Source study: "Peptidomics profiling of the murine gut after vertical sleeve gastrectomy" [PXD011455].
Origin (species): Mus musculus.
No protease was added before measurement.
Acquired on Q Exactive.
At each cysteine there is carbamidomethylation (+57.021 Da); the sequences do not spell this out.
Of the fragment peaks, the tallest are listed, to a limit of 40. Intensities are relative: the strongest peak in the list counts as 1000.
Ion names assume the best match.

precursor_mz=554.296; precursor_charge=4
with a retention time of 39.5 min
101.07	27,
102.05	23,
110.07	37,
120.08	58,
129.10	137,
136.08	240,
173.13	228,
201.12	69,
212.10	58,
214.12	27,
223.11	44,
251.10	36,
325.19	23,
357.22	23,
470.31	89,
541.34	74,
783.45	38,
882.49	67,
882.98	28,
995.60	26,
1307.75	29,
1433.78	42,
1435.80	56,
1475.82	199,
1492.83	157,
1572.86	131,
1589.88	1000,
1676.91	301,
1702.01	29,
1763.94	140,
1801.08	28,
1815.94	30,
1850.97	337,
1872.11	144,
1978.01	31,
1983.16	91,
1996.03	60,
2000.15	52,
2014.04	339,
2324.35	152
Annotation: 136.08 (Y immonium); 173.13 (a2); 201.12 (b2); 212.10 (internal PGG); 223.11 (internal YS-CO); 251.10 (internal YS); 357.22 (internal VTR); 1307.75 (y11); 1435.80 (y13); 1492.83 (y14); 1572.86 (y15-NH3); 1589.88 (y15); 1676.91 (y16); 1763.94 (y17); 1850.97 (y18); 1996.03 (y19-H2O); 2014.04 (y19)
Candidate sequences: {"SLYSSSPGGAYVTRSSAVRLR": "strong, 90%"}
Modifications: none
Formula: C95H156N30O31
Calculated mass: 2213.1553 Da
Intensity explained: 69%
Bonds covered: 8 of 20
Precursor neutral mass: 2213.155 Da
Order not shown by the fragments: S1-L2, G9-A10, Y11-R21